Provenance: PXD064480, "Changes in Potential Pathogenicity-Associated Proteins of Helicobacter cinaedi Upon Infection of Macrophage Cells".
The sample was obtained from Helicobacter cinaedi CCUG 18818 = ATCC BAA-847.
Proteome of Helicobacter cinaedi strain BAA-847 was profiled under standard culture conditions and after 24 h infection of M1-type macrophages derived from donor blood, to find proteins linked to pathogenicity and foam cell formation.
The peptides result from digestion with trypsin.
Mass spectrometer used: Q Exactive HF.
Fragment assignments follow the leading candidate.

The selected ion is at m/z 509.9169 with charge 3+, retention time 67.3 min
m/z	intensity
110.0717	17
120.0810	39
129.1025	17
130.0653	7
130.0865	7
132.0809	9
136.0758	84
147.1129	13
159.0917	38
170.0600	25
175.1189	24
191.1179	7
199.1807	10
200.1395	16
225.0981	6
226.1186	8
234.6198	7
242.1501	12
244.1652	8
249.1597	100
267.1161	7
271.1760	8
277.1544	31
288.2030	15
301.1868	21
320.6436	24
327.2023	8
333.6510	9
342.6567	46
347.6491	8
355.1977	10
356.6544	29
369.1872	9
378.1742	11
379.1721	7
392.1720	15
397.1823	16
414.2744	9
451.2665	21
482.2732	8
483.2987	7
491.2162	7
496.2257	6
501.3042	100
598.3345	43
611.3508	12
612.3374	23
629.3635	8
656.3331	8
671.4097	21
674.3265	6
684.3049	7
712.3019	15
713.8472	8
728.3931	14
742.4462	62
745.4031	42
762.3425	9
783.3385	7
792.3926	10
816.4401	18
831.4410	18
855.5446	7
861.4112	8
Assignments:
mz,ion
175.1189,y1 +R
288.2030,y2 +I
451.2665,y3 +Y
598.3345,y4 +F
745.4031,y5 +F
816.4401,y6 +A
656.3331,y10++
713.8472,y11++ +D
712.3019,b6
356.6544,b6++
783.3385,b7 +A
392.1720,b7++
271.1760,y2-NH3
347.6491,b6-H2O++
684.3049,a6
496.2257,internal-DRSH
110.0717,immonium H
120.0810,immonium F
136.0758,immonium Y
Peptide call: TDDRSHAFFYIR
How sure: 99%
Theoretical neutral mass: 1526.7266 Da
Precursor error: +1.5 ppm
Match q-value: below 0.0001
Measured neutral mass: 1526.729 Da
Stretches of unproven order: D3-H6
Apparently also in the isolation window: WC(+57.02)GSIIGPK (2+, m/z 509.26): y1 147.1129, y2 244.1652, y3 301.1868, y4 414.2744, y7 671.4097, y8 831.4410